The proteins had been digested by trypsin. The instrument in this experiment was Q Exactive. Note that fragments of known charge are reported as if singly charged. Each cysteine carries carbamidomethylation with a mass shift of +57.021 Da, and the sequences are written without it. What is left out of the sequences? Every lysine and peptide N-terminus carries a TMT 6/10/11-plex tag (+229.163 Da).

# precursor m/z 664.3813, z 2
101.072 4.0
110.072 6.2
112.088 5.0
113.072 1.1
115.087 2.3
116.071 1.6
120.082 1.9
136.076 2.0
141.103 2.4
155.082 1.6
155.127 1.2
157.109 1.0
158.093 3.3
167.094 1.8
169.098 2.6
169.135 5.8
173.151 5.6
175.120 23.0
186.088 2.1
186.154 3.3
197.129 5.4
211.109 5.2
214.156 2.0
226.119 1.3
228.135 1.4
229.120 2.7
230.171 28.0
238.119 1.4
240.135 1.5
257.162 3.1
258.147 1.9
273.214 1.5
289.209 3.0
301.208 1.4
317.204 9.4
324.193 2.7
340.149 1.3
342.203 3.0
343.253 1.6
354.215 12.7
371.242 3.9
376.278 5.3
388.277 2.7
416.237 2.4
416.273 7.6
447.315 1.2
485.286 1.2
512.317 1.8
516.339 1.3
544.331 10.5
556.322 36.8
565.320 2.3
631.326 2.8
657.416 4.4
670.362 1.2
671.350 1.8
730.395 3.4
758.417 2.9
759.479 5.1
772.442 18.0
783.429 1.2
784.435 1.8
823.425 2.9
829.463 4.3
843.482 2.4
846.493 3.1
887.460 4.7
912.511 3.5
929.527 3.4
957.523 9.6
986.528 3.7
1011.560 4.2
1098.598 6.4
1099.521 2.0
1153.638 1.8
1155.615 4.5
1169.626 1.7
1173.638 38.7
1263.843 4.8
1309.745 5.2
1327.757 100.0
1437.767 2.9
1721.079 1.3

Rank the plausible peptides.
SVQLDGQPVR (prob. 0.99)

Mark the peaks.
101.072 imm. Q, 112.088 imm. R-NH3, 157.109 y1-H2O, 158.093 y1-NH3, 175.120 y1, 230.171 tag ion, 257.162 y2-NH3, 289.209 a1, 317.204 b1, 354.215 y3-NH3, 371.242 y3, 388.277 a2, 416.273 b2, 516.339 a3, 544.331 b3, 556.322 y5, 657.416 b4, 671.350 y6, 772.442 b5, 784.435 y7, 829.463 b6, 929.527 a7, 957.523 b7, 1011.560 y9, 1153.638 b9, 1327.757 parent

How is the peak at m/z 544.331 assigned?
m/z 544.331 represents b3, namely the first 3 residues (SVQ), charge 1+.

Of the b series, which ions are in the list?
b1, b2, b3, b4, b5, b6, b7 and b9.

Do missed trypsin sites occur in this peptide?
None were missed.

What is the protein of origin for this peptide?
Glucose-6-phosphate isomerase (pgi, A0AAE5ZDN8), residues 361 to 370.